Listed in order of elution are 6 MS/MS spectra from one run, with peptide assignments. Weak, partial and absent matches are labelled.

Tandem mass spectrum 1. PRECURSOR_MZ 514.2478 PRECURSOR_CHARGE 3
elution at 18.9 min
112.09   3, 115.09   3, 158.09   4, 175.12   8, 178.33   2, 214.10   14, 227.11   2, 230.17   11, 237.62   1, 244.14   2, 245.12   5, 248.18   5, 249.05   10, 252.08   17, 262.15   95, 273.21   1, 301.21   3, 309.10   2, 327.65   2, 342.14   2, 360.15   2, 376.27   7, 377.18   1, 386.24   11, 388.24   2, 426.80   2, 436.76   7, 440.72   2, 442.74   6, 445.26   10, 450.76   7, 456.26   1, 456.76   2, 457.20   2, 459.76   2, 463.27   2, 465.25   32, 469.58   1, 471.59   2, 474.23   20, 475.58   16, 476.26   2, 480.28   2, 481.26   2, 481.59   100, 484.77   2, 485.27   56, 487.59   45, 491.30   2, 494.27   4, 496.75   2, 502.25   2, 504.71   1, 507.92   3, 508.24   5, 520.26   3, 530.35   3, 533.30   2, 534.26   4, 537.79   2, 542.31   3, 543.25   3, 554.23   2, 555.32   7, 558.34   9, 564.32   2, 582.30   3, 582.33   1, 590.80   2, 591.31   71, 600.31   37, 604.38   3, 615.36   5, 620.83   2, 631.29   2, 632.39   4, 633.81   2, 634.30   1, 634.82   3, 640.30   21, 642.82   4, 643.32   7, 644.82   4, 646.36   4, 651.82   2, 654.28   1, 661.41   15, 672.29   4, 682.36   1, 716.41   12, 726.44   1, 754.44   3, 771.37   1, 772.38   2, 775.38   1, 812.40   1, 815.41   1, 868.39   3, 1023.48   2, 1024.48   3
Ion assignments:
175.12  y1
262.15  y2
377.18  y3
474.23  y4
237.62  y4++
301.21  b1
388.24  b2
445.26  b3
558.34  b4
615.36  b5
386.24  b6++
450.76  b7++
534.26  b8++
640.30  b10++
158.09  y1-NH3
244.14  y2-H2O
245.12  y2-NH3
360.15  y3-NH3
457.20  y4-NH3
543.25  y5-H3PO4
672.29  y6-H3PO4
754.44  b6-NH3
485.27  b8-H3PO4++
591.31  b10-H3PO4++
631.29  b10-H2O++
634.82  b11-H3PO4++
273.21  a1
530.35  a4
481.59  precursor-H3PO4+++
508.24  precursor-H2O+++
112.09  immonium R-NH3
230.17  intact tag
Candidate: (tmt)-ASGLGRES(ph)PDSR, probability 0.99
Elemental formula: C56[13C]4H103N19[15N]O25P | From protein: Unconventional myosin-XVIIIa (Myo18a, A0A4Y5WWJ7) | Species: Mus musculus

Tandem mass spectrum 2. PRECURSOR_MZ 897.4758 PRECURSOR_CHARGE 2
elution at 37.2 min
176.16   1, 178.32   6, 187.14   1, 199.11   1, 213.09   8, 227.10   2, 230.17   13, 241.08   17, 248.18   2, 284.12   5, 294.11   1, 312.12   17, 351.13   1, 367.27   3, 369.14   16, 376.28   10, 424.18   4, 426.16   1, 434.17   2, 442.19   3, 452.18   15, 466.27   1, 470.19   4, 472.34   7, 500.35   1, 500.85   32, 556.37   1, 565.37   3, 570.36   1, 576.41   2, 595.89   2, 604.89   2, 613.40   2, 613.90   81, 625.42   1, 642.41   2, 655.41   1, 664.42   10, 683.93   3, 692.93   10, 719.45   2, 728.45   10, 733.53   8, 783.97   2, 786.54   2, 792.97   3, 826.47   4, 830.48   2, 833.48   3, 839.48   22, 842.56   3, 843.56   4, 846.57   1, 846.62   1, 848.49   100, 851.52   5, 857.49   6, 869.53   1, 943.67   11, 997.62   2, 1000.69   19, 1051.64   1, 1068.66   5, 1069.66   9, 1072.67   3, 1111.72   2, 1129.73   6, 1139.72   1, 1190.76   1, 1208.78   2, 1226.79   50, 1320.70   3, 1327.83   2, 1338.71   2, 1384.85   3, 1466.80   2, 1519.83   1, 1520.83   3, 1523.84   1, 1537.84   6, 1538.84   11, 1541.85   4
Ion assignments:
376.28  y1
733.53  y2
846.62  y3
943.67  y4
1000.69  y5
1129.73  y6
565.37  y6++
1226.79  y7
613.90  y7++
1327.83  y8
664.42  y8++
1384.85  y9
692.93  y9++
728.45  y10++
792.97  y11++
1111.72  y6-H2O
556.37  y6-H2O++
1208.78  y7-H2O
604.89  y7-H2O++
655.41  y8-H2O++
683.93  y9-H2O++
719.45  y10-H2O++
783.97  y11-H2O++
241.08  b2-H3PO4
312.12  b3-H3PO4
369.14  b4-H3PO4
470.19  b5-H3PO4
1320.70  b11-H3PO4
848.49  precursor-H3PO4++
199.11  TP internal
227.10  PE internal
284.12  PEG internal
625.42  GPIK(tmt) internal
851.52  PEGPIK(tmt) internal
230.17  intact tag
Candidate: (ac)-S(ph)EAGTPEGPIK(tmt)K(tmt), probability 0.99
Elemental formula: C70[13C]8H131N16[15N]2O27P | From protein: Musculoskeletal embryonic nuclear protein 1 (Mustn1, Q99JI1) | Species: Mus musculus

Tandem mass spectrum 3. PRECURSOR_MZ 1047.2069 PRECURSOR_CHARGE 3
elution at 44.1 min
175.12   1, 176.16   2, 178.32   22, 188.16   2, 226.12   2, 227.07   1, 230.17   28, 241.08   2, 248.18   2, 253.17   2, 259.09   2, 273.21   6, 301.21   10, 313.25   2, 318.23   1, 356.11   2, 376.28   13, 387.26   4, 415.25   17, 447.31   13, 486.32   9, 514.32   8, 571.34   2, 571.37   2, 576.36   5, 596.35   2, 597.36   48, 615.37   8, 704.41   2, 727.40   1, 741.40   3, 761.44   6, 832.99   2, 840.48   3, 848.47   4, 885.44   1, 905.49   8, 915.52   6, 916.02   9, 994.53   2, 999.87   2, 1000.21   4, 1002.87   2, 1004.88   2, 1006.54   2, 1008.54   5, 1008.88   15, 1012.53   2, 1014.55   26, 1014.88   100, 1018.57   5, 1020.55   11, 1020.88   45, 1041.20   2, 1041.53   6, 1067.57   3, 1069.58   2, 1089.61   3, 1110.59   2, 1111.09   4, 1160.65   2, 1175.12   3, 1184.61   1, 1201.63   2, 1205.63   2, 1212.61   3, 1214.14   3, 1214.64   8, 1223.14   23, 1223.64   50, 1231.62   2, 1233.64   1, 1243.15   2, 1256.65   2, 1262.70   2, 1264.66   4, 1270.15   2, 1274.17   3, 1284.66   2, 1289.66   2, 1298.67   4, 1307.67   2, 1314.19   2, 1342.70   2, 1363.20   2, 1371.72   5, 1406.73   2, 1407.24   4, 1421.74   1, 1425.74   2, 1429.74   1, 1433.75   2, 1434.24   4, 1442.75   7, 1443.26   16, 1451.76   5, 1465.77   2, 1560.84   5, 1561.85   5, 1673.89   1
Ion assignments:
376.28  y1
447.31  y2
576.36  y3
704.41  y4
761.44  y5
848.47  y6
905.49  y7
1018.57  y8
1089.61  y9
1160.65  y10
1560.84  y14
915.52  y16++
301.21  b1
415.25  b2
514.32  b3
615.37  b4
840.48  b6
1014.55  b8
1214.14  y22-H3PO4++
1264.66  y23-H3PO4++
1314.19  y24-H3PO4++
597.36  b4-H2O
1212.61  b10-H3PO4
741.40  b12-H3PO4++
1012.53  b18-H3PO4++
1233.64  b23-H3PO4++
273.21  a1
387.26  a2
486.32  a3
1041.20  precursor-H2O+++
1041.53  precursor-NH3+++
230.17  intact tag
916.02  y16++ iso1
1214.64  y22-H3PO4++ iso1
1561.85  y14 iso1
Candidate: (tmt)-ANVTPQSSS(ph)ELRPTTTAALGSGQEAK(tmt), probability 0.55; (tmt)-ANVTPQS(ph)SSELRPTTTAALGSGQEAK(tmt), probability 0.20; (tmt)-ANVTPQSS(ph)SELRPTTTAALGSGQEAK(tmt), probability 0.15; (tmt)-ANVT(ph)PQSSSELRPTTTAALGSGQEAK(tmt), probability 0.05
Positional isomers that this scan does not fully resolve.
From protein: 1-phosphatidylinositol 4,5-bisphosphate phosphodiesterase (Plcb4, Q91UZ1) | Species: Mus musculus

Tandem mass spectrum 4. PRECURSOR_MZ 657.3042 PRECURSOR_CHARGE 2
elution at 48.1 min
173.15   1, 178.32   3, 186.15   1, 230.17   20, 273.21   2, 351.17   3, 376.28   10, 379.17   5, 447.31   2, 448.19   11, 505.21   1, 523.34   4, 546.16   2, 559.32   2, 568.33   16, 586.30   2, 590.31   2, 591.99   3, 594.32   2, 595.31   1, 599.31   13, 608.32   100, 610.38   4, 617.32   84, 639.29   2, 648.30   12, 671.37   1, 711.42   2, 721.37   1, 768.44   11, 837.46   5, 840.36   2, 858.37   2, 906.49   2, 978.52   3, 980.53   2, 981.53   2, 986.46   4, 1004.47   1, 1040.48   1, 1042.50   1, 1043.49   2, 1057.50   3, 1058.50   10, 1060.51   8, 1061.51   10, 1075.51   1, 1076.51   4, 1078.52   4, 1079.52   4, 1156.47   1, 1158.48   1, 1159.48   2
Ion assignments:
376.28  y1
523.34  y2
610.38  y3
711.42  y4
768.44  y5
379.17  b1
546.16  b2
837.46  y6-H3PO4
448.19  b2-H3PO4
505.21  b3-H3PO4
840.36  b6-H3PO4
351.17  a1
608.32  precursor-H3PO4++
648.30  precursor-H2O++
230.17  intact tag
Candidate: (tmt)-C(mmts)S(ph)GTSFK(tmt), probability 0.99
Elemental formula: C47[13C]8H91N10[15N]2O18PS2 | From protein: Titin (Ttn, A2ASS6) | Species: Mus musculus

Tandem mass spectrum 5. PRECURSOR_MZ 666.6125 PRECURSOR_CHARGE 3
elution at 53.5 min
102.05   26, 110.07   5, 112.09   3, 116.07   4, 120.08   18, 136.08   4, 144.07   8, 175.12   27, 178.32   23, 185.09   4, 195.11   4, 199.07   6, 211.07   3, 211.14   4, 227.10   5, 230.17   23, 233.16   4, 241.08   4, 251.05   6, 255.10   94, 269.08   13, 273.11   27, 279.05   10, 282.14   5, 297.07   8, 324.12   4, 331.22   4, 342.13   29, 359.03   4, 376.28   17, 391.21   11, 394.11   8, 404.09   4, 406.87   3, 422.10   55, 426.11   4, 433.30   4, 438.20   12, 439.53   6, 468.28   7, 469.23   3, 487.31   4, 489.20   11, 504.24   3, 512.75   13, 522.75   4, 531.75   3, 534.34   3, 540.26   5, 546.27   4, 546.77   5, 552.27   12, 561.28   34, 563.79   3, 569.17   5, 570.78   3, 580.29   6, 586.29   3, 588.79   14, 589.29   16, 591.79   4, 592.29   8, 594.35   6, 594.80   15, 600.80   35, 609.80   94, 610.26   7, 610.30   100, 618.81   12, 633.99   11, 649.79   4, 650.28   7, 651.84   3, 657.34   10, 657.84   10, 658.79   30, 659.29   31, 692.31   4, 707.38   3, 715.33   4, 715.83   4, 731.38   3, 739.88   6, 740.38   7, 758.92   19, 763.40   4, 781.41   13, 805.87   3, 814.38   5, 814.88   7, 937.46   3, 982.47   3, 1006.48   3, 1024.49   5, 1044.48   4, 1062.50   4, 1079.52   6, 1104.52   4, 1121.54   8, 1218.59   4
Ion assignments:
175.12  y1
331.22  y2
468.28  y3
781.41  y6
391.21  y6++
610.26  y10++
658.79  y11++
715.33  y12++
144.07  b1
273.11  b2
422.10  b3
569.17  b4
763.40  y6-H2O
937.46  y8-H3PO4
469.23  y8-H3PO4++
1024.49  y9-H3PO4
512.75  y9-H3PO4++
1121.54  y10-H3PO4
561.28  y10-H3PO4++
1218.59  y11-H3PO4
609.80  y11-H3PO4++
649.79  y11-H2O++
650.28  y11-NH3++
739.88  y13-H3PO4++
814.38  y14-H3PO4++
255.10  b2-H2O
404.09  b3-H2O
116.07  a1
394.11  a3
185.09  PS internal
195.11  PP internal
211.14  LP internal
251.05  EC(mmts)-CO internal
269.08  C(mmts)F-CO internal
279.05  EC(mmts) internal
282.14  PPS internal
297.07  C(mmts)F internal
426.11  EC(mmts)F internal
102.05  immonium E
110.07  immonium H
112.09  immonium R-NH3
120.08  immonium F
610.30  y11-H3PO4++ iso1
659.29  y11++ iso1
715.83  y12++ iso1
740.38  y13-H3PO4++ iso1
814.88  y14-H3PO4++ iso1
Candidate: (ac)-TEC(mmts)FLPPSSS(ph)PSEHRR, probability 0.70; (ac)-TEC(mmts)FLPPSS(ph)SPSEHRR, probability 0.25
Positional isomers that this scan does not fully resolve.
From protein: RalA-binding protein 1 (Ralbp1, Q62172) | Species: Mus musculus

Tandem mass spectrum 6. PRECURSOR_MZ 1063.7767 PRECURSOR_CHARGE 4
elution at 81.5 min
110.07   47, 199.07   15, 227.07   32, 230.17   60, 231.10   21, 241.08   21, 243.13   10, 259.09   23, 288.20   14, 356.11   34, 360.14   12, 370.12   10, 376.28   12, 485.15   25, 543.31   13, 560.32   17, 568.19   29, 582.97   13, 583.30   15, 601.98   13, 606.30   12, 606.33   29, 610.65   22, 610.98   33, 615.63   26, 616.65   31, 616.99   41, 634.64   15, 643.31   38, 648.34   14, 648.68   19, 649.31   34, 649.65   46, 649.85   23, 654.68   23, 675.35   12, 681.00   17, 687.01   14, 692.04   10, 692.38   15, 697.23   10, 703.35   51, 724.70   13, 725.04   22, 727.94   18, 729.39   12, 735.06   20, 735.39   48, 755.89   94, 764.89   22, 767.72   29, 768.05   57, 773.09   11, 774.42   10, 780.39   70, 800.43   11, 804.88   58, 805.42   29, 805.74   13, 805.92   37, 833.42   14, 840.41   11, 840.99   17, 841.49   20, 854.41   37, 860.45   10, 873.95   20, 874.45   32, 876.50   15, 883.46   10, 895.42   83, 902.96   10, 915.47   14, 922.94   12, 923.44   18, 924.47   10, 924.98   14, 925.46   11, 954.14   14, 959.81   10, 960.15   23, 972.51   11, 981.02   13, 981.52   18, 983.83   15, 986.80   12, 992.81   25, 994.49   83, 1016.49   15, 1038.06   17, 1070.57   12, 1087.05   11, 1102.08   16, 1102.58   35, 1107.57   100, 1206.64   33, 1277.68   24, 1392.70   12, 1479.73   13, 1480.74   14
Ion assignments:
780.39  y5
895.42  y6
994.49  y7
1107.57  y8
1206.64  y9
1277.68  y10
1392.70  y11
1479.73  y12
703.35  b5
543.31  b8++
804.88  b13++
854.41  b14++
922.94  b15++
615.63  b15+++
649.31  b16+++
687.01  b17+++
724.70  b18+++
767.72  b19+++
606.33  b10-H3PO4++
649.85  b11-H3PO4++
755.89  b13-H3PO4++
873.95  b15-H3PO4++
924.47  b16-H3PO4++
981.02  b17-H3PO4++
1102.08  b19-H3PO4++
675.35  a5
231.10  TE internal
241.08  EE-H2O internal
243.13  LE internal
259.09  EE internal
360.14  TEE internal
560.32  DK(tmt)S internal
110.07  immonium H
230.17  intact tag
649.65  b16+++ iso1
725.04  b18+++ iso1
768.05  b19+++ iso1
874.45  b15-H3PO4++ iso1
923.44  b15++ iso1
924.98  b16-H3PO4++ iso1
981.52  b17-H3PO4++ iso1
1102.58  b19-H3PO4++ iso1
1480.74  y12 iso1
Candidate: (tmt)-GEATDLLRGS(ph)SPDVHTLLEITEESDAVLVDK(tmt)SDSD, probability 0.60; (tmt)-GEATDLLRGSS(ph)PDVHTLLEITEESDAVLVDK(tmt)SDSD, probability 0.40
Positional isomers that this scan does not fully resolve.
From protein: Caveolae-associated protein 1 (Cavin1, O54724) | Species: Mus musculus

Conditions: Sampled organism(s): Mus musculus. Experimental condition: strain: C57BL/6J; material: quadriceps muscle; extract: TiO2 phosphopeptide enrichment (acetyl-lysine flow-through); sex: female; mixed groups: young, aged, aged + Corylin, pooled reference. The protease used was trypsin. What were the spectra measured on? Orbitrap Fusion Lumos.